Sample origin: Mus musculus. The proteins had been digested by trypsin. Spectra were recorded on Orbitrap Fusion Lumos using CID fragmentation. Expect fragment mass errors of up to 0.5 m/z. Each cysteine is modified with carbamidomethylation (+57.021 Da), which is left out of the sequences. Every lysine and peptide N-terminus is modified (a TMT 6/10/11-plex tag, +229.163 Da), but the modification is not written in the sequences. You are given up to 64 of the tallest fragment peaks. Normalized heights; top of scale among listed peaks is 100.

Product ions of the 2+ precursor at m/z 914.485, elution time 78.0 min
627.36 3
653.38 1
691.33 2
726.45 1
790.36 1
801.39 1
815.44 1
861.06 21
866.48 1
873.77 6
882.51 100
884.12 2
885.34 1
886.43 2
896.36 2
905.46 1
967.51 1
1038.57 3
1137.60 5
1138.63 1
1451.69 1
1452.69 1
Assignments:
653.38,y3
866.48,y5
1038.57,y7
1137.60,y8
691.33,b4
790.36,b5
1138.63,y8 isotope
Match: M(ox)AQDVATNVNYK
Match probability: 0.99
Calculated monoisotopic mass: 1826.9602 Da; Intensity explained: 9%; Bond coverage: 4 of 11; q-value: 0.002; Protein match: Nebulin (Neb, A0A571BF58); Neutral mass: 1826.955 Da